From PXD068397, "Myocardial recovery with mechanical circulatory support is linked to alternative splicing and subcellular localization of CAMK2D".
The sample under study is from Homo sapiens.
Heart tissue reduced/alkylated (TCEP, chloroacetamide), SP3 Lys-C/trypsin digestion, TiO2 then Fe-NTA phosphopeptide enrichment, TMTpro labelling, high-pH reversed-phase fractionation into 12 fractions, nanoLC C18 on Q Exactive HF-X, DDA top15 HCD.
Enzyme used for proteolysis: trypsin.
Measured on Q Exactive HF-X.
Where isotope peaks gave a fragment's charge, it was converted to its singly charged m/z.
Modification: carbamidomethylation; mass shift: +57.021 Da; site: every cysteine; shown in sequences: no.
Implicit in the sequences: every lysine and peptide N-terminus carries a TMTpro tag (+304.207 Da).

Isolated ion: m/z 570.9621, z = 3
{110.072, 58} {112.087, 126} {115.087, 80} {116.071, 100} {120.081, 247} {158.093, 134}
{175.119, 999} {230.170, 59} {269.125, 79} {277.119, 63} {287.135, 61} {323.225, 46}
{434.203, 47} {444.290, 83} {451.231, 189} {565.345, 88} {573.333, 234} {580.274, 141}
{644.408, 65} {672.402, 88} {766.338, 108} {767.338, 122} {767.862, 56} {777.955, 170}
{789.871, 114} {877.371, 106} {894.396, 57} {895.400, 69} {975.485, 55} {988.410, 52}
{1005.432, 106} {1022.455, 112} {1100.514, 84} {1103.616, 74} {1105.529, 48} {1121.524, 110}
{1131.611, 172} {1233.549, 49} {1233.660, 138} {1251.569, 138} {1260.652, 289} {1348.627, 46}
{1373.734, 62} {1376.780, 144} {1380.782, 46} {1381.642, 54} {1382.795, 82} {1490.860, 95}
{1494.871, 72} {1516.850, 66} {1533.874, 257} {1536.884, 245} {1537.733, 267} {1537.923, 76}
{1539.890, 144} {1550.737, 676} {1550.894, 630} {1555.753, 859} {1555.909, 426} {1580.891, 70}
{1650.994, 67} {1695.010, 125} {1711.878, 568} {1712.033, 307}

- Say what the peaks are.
  112.087 -> immonium R-NH3 | 120.081 -> immonium F | 158.093 -> y1-NH3 | 175.119 -> y1 | 287.135 -> y2-NH3 | 434.203 -> y3-NH3 | 451.231 -> y3 | 573.333 -> b2-NH3 | 580.274 -> y4 | 672.402 -> b3-NH3 | 766.338 -> y6 | 877.371 -> y7-NH3 | 894.396 -> y7 | 1005.432 -> y8-NH3 | 1022.455 -> y8 | 1103.616 -> a7 | 1121.524 -> y9 | 1131.611 -> b7 | 1233.549 -> y10-NH3 | 1260.652 -> b8

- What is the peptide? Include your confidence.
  {"REVQQGEEFER": "very high"}

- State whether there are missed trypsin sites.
  Yes: after R1 (1 in all).

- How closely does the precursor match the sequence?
  Theoretical m/z = 570.9625, thus error = -0.7 ppm.

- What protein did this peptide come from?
  Adenylate kinase isoenzyme 1 (AK1, P00568), residues 97 to 107.

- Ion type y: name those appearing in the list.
  y1, y3, y4, y6, y7, y8 and y9.